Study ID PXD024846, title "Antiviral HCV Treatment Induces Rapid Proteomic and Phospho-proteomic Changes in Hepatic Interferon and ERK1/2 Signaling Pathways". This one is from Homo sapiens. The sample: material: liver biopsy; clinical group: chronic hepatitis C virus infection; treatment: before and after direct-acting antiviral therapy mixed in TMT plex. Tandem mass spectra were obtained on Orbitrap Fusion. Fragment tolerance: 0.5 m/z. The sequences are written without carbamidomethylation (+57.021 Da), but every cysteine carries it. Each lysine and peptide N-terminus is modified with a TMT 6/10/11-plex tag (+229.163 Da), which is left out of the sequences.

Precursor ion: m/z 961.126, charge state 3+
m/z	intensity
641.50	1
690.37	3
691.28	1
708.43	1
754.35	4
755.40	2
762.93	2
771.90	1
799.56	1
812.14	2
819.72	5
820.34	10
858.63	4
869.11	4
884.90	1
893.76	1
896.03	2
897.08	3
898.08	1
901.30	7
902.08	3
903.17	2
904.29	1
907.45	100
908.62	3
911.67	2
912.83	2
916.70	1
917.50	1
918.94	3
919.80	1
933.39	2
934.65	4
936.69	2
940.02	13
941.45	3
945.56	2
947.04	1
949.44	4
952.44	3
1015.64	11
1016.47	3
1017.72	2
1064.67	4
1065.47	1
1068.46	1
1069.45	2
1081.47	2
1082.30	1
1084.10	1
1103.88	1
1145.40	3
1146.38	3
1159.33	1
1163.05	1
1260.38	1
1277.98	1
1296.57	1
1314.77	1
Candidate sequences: not identified
Measured neutral mass: 2880.356 Da